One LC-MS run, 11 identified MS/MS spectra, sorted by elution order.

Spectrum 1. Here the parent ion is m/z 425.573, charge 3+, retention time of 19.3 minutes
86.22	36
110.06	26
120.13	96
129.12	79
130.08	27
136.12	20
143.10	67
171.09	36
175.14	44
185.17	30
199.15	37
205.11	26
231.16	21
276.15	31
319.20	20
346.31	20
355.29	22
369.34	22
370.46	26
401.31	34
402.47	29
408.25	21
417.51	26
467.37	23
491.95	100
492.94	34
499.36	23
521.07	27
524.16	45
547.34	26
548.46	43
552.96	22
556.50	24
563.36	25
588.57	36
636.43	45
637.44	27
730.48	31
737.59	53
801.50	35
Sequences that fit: {"VAGFVTHLM(ox)KR": 0.99}
Modifications: oxidation on M9
Backbone bonds with an ion: 6 of 10
Protein: Ribosomal protein RPS17 (RPS17, A0A125YWE8)
Residues whose order the peaks leave open: F4-V5, T6-H7, L8-K10
Matched peaks: 86.22 = imm. L/I, 110.06 = imm. H, 120.13 = imm. F, 143.10 = a2, 171.09 = b2, 175.14 = y1, 401.31 = y6^2, 524.16 = y8^2, 552.96 = y9^2, 563.36 = y4, 588.57 = y10^2, 801.50 = y6

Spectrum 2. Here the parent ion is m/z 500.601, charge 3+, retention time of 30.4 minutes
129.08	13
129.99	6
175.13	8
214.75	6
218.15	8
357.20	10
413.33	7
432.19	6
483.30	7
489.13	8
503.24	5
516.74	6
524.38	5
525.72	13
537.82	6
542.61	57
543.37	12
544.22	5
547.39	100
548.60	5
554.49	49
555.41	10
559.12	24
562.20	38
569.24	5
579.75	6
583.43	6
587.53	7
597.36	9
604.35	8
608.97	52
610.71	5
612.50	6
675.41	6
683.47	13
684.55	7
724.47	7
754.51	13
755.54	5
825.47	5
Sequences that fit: {"IRAEAAAAAATAAADR": 0.99}
Modifications: none
Backbone bonds with an ion: 8 of 15
Protein: non-specific serine/threonine protein kinase (TGME49_289050, S8EWT9)
Residues whose order the peaks leave open: I1-A6, A13-D15
Matched peaks: 175.13 = y1, 413.33 = b9^2, 432.19 = y4, 503.24 = y5, 524.38 = b5-NH3, 525.72 = b12-H2O^2, 604.35 = y6, 612.50 = b6, 675.41 = y7, 683.47 = b7, 684.55 = b7 13C, 754.51 = b8, 755.54 = b8 13C, 825.47 = b9

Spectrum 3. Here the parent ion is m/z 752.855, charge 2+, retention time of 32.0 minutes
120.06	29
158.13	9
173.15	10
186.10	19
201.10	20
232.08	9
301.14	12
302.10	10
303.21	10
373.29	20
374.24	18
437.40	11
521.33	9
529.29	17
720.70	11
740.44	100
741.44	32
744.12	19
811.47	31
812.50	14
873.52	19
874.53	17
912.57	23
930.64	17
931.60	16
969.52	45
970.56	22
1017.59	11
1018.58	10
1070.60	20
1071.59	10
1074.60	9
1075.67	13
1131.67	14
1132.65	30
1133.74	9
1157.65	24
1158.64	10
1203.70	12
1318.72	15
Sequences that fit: {"EAFSTGTAPNPEAGR": 0.99}
Modifications: none
Backbone bonds with an ion: 10 of 14
Protein: Peptidase, M28 family protein (TGME49_225850, S8F0T7)
Residues whose order the peaks leave open: E1-A2, P9-N10, P11-E12, G14-R15
Matched peaks: 120.06 = imm. F, 158.13 = y1-NH3, 173.15 = a2, 201.10 = b2, 232.08 = y2, 303.21 = y3, 529.29 = y5, 740.44 = y7, 741.44 = y7 13C, 744.12 = parent-H2O^2, 811.47 = y8, 812.50 = y8 13C, 912.57 = y9, 969.52 = y10, 970.56 = y10 13C, 1070.60 = y11, 1071.59 = y11 13C, 1157.65 = y12, 1158.64 = y12 13C

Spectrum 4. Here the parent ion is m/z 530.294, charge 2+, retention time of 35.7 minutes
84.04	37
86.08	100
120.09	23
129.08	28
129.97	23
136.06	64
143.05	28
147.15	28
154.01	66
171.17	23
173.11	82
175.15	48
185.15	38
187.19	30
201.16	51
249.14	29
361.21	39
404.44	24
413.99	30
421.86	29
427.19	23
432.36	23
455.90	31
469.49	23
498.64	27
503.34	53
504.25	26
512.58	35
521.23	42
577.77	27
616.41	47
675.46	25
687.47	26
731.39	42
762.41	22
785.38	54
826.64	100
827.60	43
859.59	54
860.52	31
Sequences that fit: {"VSDAALAGSLR": 0.99}
Modifications: none
Backbone bonds with an ion: 6 of 10
Protein: Ubiquitin carboxyl-terminal hydrolase family 2 protein (TGME49_289330, S8F383)
Residues whose order the peaks leave open: V1-S2, D3-A4, G8-L10
Matched peaks: 86.08 = imm. L/I, 175.15 = y1, 187.19 = b2, 432.36 = y4, 503.34 = y5, 521.23 = parent-H2O^2, 616.41 = y6, 687.47 = y7

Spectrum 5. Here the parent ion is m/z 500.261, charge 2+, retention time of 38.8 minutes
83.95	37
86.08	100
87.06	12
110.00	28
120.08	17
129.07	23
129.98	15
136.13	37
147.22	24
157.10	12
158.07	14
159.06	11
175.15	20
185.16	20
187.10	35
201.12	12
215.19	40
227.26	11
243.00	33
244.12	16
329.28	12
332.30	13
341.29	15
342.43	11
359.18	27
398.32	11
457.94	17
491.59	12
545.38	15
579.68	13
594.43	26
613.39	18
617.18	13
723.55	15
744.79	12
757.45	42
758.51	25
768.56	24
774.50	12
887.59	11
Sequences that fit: {"LEYSAAFAK": 0.90}
Modifications: none
Backbone bonds with an ion: 3 of 8
Protein: PCI domain-containing protein (TGME49_292220, S8G8Q2)
Residues whose order the peaks leave open: L1-E2, S4-A8
Matched peaks: 120.08 = imm. F, 129.07 = y1-H2O, 136.13 = imm. Y, 147.22 = y1, 201.12 = y2-NH3, 215.19 = a2, 243.00 = b2, 491.59 = parent-H2O^2, 594.43 = y6, 757.45 = y7, 758.51 = y7 13C

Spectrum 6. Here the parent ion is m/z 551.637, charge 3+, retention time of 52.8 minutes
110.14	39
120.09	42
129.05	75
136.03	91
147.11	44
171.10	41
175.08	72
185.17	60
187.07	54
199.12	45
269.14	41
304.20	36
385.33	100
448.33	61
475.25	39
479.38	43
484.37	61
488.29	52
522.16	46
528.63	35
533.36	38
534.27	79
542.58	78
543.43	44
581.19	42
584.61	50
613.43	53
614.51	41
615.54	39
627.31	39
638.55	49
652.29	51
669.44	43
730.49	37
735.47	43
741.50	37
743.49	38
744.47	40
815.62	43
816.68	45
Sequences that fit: {"LVQSQLNEQEVPLR": 0.90}
Modifications: none
Backbone bonds with an ion: 6 of 13
Protein: Uncharacterized protein (TGME49_266080, S8EZ69)
Residues whose order the peaks leave open: L1-L6, N7-E8, P12-L13
Matched peaks: 175.08 = y1, 185.17 = a2, 385.33 = y3, 484.37 = y4, 613.43 = y5, 669.44 = b6, 741.50 = y6

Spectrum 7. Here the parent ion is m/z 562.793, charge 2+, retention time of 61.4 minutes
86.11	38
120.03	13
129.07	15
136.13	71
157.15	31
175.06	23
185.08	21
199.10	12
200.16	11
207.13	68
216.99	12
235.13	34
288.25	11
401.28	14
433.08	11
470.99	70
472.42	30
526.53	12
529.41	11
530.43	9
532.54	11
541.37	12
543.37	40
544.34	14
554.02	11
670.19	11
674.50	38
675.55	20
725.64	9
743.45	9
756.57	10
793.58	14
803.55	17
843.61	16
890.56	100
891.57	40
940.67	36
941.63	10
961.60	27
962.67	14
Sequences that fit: {"YASEMAALLR": 0.99}
Modifications: none
Backbone bonds with an ion: 9 of 9
Protein: Atp synthase F1, epsilon subunit, putative (TGME49_314820, A0A125YU38)
Residues whose order the peaks leave open: none
Matched peaks: 86.11 = imm. L/I, 157.15 = y1-H2O, 175.06 = y1, 207.13 = a2, 235.13 = b2, 288.25 = y2, 401.28 = y3, 472.42 = y4, 543.37 = y5, 544.34 = y5 13C, 554.02 = parent-H2O^2, 674.50 = y6, 675.55 = y6 13C, 803.55 = y7, 890.56 = y8, 891.57 = y8 13C, 961.60 = y9, 962.67 = y9 13C

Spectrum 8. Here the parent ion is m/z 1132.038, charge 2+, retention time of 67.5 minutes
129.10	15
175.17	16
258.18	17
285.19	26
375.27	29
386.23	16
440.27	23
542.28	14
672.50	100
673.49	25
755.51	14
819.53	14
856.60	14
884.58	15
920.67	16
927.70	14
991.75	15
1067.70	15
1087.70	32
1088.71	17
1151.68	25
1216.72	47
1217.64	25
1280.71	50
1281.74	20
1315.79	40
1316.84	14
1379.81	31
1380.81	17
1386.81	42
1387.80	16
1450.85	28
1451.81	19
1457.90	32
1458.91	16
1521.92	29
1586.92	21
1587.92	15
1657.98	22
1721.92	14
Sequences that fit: {"GVQAGEAEAAVEC(cam)ATM(ox)PSIVTR": 0.99}
Modifications: carbamidomethylation on C13 and oxidation on M16
Backbone bonds with an ion: 13 of 21
Protein: Uncharacterized protein (TGME49_217680, S8EUV4)
Residues whose order the peaks leave open: G1-Q3, A4-E6, A7-E8, P17-I19, V20-T21
Matched peaks: 129.10 = a2, 175.17 = y1, 258.18 = y2-H2O, 285.19 = b3, 375.27 = y3, 542.28 = b6, 672.50 = y6, 673.49 = y6 13C, 819.53 = y7, 856.60 = a10, 884.58 = b10, 920.67 = y8, 991.75 = y9, 1151.68 = y10, 1280.71 = y11, 1281.74 = y11 13C, 1379.81 = y12, 1380.81 = y12 13C, 1450.85 = y13, 1451.81 = y13 13C, 1521.92 = y14, 1721.92 = y16

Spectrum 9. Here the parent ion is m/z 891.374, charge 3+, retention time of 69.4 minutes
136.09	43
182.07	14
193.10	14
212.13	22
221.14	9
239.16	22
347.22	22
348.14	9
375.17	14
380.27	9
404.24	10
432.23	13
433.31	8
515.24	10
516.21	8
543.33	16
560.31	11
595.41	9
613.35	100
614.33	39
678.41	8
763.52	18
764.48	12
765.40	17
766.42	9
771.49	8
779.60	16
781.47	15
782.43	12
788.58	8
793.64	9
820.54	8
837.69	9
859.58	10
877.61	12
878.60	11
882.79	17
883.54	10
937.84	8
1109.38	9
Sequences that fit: {"YGGPNAGGYNTGYNNGYGNPAPGGYGY": 0.90}
Modifications: none
Backbone bonds with an ion: 9 of 26
Protein: Cold-shock DNA-binding domain-containing protein (TGME49_320600, S8GSM3)
Residues whose order the peaks leave open: Y1-G2, G3-P4, N5-A6, G7-G12, Y13-G16, Y17-N19, P20-A21, P22-Y25
Matched peaks: 136.09 = imm. Y, 182.07 = y1, 193.10 = a2, 221.14 = b2, 239.16 = y2, 347.22 = a4, 375.17 = b4, 543.33 = b6-NH3, 560.31 = b6, 613.35 = y6, 614.33 = y6 13C, 779.60 = b16^2, 781.47 = y8, 1109.38 = b12

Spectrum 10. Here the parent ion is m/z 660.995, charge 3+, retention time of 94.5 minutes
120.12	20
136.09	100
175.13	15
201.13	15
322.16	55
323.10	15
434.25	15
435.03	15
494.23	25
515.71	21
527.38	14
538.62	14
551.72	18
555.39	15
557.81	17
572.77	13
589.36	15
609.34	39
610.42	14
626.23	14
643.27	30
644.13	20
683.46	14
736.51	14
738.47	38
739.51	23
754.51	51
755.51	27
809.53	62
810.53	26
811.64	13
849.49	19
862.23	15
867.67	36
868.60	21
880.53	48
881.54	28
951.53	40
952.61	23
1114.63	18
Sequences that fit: {"QIAELGAALYAAAEDGDFR": 0.99}
Modifications: none
Backbone bonds with an ion: 12 of 18
Protein: Uncharacterized protein (TGME49_227000, S8F125)
Residues whose order the peaks leave open: Q1-L5, G6-A7, G16-D17
Matched peaks: 120.12 = imm. F, 136.09 = imm. Y, 175.13 = y1, 322.16 = y2, 434.25 = b9^2, 494.23 = y4, 551.72 = b11^2, 555.39 = b5, 557.81 = y10^2, 609.34 = y5, 610.42 = y5 13C, 683.46 = b7, 736.51 = b8-H2O, 738.47 = y6, 739.51 = y6 13C, 754.51 = b8, 755.51 = b8 13C, 809.53 = y7, 810.53 = y7 13C, 867.67 = b9, 868.60 = b9 13C, 880.53 = y8, 881.54 = y8 13C, 951.53 = y9, 952.61 = y9 13C, 1114.63 = y10

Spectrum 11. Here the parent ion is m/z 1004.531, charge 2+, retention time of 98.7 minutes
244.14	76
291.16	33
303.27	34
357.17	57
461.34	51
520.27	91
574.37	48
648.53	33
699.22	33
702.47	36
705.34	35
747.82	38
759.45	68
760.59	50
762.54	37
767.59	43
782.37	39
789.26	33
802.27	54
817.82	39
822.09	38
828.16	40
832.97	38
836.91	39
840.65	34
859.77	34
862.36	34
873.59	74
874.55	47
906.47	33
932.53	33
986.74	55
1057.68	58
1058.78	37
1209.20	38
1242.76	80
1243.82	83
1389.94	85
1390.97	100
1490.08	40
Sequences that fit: {"DGALYVFGQAINGQLGLGSK": 0.99}
Modifications: none
Backbone bonds with an ion: 13 of 19
Protein: Myosin H (TGME49_243250, A0A125YQD4)
Residues whose order the peaks leave open: D1-A3, G8-Q9, G16-L17, G18-K20
Matched peaks: 244.14 = b3, 291.16 = y3, 357.17 = b4, 461.34 = y5, 520.27 = b5, 574.37 = y6, 702.47 = y7, 759.45 = y8, 873.59 = y9, 874.55 = y9 13C, 986.74 = y10, 1057.68 = y11, 1058.78 = y11 13C, 1242.76 = y13, 1389.94 = y14

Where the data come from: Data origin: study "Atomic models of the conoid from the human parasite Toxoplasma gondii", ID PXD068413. In terms of species, the sample is from Toxoplasma gondii. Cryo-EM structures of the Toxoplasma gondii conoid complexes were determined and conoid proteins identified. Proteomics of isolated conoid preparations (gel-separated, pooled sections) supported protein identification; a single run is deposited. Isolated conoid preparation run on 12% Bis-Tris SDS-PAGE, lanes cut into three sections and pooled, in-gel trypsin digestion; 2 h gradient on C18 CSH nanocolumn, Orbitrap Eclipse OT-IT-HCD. Peptides were generated by digestion with trypsin. Mass spectrometer used: Orbitrap Eclipse. MS2 resolution: low (0.5 m/z tolerance).